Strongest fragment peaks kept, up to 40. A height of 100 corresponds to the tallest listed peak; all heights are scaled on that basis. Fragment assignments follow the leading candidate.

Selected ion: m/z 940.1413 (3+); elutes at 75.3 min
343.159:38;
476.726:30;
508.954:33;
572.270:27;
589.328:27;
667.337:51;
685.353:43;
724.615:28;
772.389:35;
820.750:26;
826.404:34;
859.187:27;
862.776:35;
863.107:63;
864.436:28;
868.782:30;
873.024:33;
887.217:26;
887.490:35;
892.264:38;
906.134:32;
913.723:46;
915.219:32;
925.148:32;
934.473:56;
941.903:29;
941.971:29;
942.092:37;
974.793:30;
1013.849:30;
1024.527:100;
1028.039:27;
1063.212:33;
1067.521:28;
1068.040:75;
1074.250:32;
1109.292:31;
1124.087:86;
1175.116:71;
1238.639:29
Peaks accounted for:
1238.64,y20^2
868.78,y21^3 +Q
343.16,b3 +DVQ
572.27,b5 +QT
685.35,b6 +L
772.39,b7 +S
1124.09,b19^2
667.34,b6-H2O
934.47,p-NH3^3
Best match: DVQQTLSPGDELYKIIQQW[Trp->Kynurenin]PHYR, 0.25

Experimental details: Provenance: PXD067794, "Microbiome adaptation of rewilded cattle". The biological material was derived from Bos taurus. Sample conditions: material: feces; setting: rewilded free-ranging herd, forest and coastal foraging; extract: microbial cell protein, in-gel tryptic digest. The sample was digested using trypsin. Acquired on timsTOF Pro.